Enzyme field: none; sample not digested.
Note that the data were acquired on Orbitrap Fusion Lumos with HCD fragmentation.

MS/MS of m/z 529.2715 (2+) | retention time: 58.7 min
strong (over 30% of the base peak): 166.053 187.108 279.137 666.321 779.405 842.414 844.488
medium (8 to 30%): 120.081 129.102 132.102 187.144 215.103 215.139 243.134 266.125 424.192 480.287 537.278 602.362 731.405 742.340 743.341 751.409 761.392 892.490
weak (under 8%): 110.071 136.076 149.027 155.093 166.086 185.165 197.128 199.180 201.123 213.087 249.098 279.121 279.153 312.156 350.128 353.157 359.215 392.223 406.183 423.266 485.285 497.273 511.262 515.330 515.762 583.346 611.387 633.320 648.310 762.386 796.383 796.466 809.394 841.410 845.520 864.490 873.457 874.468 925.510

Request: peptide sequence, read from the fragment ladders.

The precursor at m/z 529.2715 with charge 2+ has a neutral mass of 1056.528 Da.

y ions, from the C-terminus, starting at water plus a proton (19.018):
y1 166.053: +147.035 = M(+15.99)
y2 279.137: +113.084 = L/I
y3 392.223: +113.086 = L/I
Step from the last y ion to MH+: 665.31 = a stretch that the mass alone does not identify

In the b series, reading runs from the N-terminus and begins at a proton (1.007):
b2 266.125: +265.118 = possibly H + Q
b3 353.157: +87.032 = S
b4 424.192: +71.035 = A
b5 537.278: +113.086 = L/I
b6 666.321: +129.043 = E
b7 779.405: +113.084 = L/I
b8 892.490: +113.085 = L/I
The whole peptide (MH+ - H2O) lies 147.04 above the last b ion, matching M(+15.99)

Reading, N- to C-terminus: [gap 265.118]SALELLM[Oxidation] (unresolved stretches are given as masses). Read L as L or I.

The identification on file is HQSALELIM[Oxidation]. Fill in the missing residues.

265.118 = HQ (calculated 265.117)
The peptide's calculated mass is 1056.527 Da.

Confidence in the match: near certain
Ions assigned: {"y(1)+": 166.053, "b(7)+": 779.405, "b(6)+": 666.321, "y(2)+": 279.137, "b(8)+": 892.490, "b(5)+": 537.278, "b(2)+": 266.125, "a(7)+": 751.409, "internal LE": 243.134, "b(7)-H2O+": 761.392, "b(4)+": 424.192, "imm. H": 110.071, "a(8)+": 864.490, "b(6)-H2O+": 648.310, "b(2)-NH3+": 249.098, "b(3)+": 353.157, "y(3)+": 392.223, "p-CH4SO++": 497.273, "b(4)-H2O+": 406.183}
Another precursor seems to contribute: TLIESGIIGR (2+, m/z 529.81): b(2)+ 215.139, y(5)+ 515.330, y(6)+ 602.362, y(7)+ 731.405, y(8)+ 844.488